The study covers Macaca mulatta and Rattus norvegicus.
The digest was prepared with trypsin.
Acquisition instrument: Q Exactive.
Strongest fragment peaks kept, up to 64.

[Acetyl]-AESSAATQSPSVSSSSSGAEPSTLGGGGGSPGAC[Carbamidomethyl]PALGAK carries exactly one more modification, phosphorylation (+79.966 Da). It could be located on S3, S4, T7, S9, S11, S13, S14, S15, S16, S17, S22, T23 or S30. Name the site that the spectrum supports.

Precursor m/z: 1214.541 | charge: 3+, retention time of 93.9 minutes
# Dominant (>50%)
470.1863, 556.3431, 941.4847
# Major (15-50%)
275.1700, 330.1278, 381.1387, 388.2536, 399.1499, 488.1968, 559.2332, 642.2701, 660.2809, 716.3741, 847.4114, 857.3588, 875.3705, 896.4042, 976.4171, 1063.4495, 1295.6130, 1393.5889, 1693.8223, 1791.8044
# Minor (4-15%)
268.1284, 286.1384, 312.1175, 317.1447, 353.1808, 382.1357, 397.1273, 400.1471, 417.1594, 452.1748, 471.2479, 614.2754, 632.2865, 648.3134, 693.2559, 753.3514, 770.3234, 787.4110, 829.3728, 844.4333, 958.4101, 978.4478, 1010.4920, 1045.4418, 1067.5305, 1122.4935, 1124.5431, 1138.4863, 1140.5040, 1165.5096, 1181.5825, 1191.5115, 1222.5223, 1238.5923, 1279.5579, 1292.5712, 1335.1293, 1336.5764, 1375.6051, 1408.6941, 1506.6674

Localized to S30: [Acetyl]-AESSAATQSPSVSSSSSGAEPSTLGGGGGS[Phospho]PGAC[Carbamidomethyl]PALGAK. For y13+ at 1222.5223, y15+ at 1336.5764 and y16+ at 1393.5889, S30 gives a match and placement on T23 gives none. Fits S30, not S22: y13+ at 1222.5223, y15+ at 1336.5764 and y16+ at 1393.5889. Agreement with y20++ at 896.4042, y16+ at 1393.5889 and y20+ at 1791.8044 is found for S30 but not for S17.

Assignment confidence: 0.99
Peaks accounted for:
275.1700: y3+
388.2536: y4+
556.3431: y6+
716.3741: y7+
787.4110: y8+
844.4333: y9+
941.4847: y10+
471.2479: y10++
1165.5096: y12+
1222.5223: y13+
1336.5764: y15+
1393.5889: y16+
1791.8044: y20+
896.4042: y20++
330.1278: b3+
417.1594: b4+
488.1968: b5+
559.2332: b6+
660.2809: b7+
875.3705: b9+
1067.5305: y12-H3PO4+
1124.5431: y13-H3PO4+
1238.5923: y15-H3PO4+
1295.6130: y16-H3PO4+
648.3134: y16-H3PO4++
1408.6941: y17-H3PO4+
1693.8223: y20-H3PO4+
847.4114: y20-H3PO4++
1335.1293: y31-H3PO4++
312.1175: b3-H2O+
399.1499: b4-H2O+
470.1863: b5-H2O+
642.2701: b7-H2O+
770.3234: b8-H2O+
857.3588: b9-H2O+
1140.5040: b12-H2O+
632.2865: a7+
268.1284: PST-H2O internal
286.1384: PST internal
317.1447: TQS internal